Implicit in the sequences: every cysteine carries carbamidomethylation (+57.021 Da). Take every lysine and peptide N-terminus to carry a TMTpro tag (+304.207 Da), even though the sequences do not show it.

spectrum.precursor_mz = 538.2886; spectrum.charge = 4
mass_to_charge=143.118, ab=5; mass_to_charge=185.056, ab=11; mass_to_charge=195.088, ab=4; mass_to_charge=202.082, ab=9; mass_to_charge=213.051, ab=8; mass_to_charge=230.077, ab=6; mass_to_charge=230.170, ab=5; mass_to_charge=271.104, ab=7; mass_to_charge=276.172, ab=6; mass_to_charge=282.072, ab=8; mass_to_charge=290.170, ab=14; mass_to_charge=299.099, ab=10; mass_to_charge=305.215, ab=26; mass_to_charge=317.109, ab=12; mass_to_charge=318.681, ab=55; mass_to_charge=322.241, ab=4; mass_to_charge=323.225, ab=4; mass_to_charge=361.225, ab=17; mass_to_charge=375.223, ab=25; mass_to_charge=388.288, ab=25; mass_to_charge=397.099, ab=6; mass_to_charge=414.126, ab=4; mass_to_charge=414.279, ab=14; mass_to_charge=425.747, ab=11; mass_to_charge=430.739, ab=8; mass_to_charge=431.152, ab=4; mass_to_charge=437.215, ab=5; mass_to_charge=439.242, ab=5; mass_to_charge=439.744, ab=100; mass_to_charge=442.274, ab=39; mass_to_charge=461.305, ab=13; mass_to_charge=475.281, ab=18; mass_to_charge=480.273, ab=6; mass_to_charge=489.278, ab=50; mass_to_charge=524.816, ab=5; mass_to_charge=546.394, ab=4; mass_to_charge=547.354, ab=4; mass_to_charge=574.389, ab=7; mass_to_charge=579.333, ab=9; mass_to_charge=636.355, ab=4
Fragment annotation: 442.27 -> b1 +H | 579.33 -> b2 +H | 290.17 -> b2²⁺ | 636.36 -> b3 +G | 318.68 -> b3²⁺ | 375.22 -> b4²⁺ +L | 439.74 -> b5²⁺ +E | 489.28 -> b6²⁺ +V | 202.08 -> y2-H3PO4 | 317.11 -> y3-H3PO4 | 431.15 -> y4-H3PO4 | 430.74 -> b5-H2O²⁺ | 480.27 -> b6-H2O²⁺ | 414.28 -> a1 | 195.09 -> int(HG) | 230.08 -> int(ND) | 437.22 -> int(HGLE) | 546.39 -> int(IK) | 547.35 -> int(KN) | 305.22 -> cleaved tag
Proposed sequence: HHGLEVVIKNDS[Phospho]N (near certain)
Modified residues: phosphorylation on S12; Formula: C78[13C]14H151N22[15N]4O30P; Precursor error: +3.5 ppm; Explained intensity: 69%; Cleavages seen: 6 of 12; Source protein: Upstream stimulatory factor 1 (Usf1, Q61069); Observed mass: 2149.125 Da; Residues whose order the peaks leave open: V7-N13

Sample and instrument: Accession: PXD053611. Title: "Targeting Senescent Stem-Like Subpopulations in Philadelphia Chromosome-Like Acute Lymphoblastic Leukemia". organism=Mus musculus. Recorded for this sample: run type: fraction series; material: leukemia cells from xenograft; health: CRLF2-rearranged Ph-like B-cell acute lymphoblastic leukemia; treatment: ruxolitinib in vivo; extract: TiO2 phosphopeptide enrichment; mixed channels: ruxolitinib 0, 3, 7, 28, 56 days in two xenograft models; fraction: 4. The digest was prepared with trypsin. Mass spectrometer: Q Exactive HF. Fragmentation method: HCD.